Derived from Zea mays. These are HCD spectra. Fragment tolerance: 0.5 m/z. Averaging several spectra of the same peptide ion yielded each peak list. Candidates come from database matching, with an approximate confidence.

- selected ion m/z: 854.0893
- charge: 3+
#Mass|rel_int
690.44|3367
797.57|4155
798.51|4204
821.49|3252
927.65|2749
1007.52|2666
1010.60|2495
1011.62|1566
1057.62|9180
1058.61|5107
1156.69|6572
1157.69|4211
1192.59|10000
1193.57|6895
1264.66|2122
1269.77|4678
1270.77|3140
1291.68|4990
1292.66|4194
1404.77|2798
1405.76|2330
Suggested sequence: DRDGFVMGEGAGVLVMESLEHAIK
Match confidence: highly likely, 90%
Close rivals: nothing close
PTMs: none
Elemental formula: C110H178N30O36S2
Monoisotopic mass: 2559.2461 Da
Matched intensity: 86%
Backbone bonds with an ion: 8 of 23
Assignments:
* 797.57 = y7
* 1057.62 = y9
* 1156.69 = y10
* 1269.77 = y11
* 690.44 = b6
* 821.49 = b7
* 1007.52 = b9
* 1192.59 = b12
* 1291.68 = b13
* 1404.77 = b14
* 1058.61 = y9 isotope
* 1157.69 = y10 isotope
* 1193.57 = b12 isotope
* 1270.77 = y11 isotope
* 1292.66 = b13 isotope
* 1405.76 = b14 isotope